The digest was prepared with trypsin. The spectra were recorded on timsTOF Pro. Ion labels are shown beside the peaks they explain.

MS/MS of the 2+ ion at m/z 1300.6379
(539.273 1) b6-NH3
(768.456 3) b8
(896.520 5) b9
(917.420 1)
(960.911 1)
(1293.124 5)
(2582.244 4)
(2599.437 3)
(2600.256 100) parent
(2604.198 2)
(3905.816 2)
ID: QSVAIGLVQPAPATFYDYYEPDR (60%)
Neutral mass: 2599.261 Da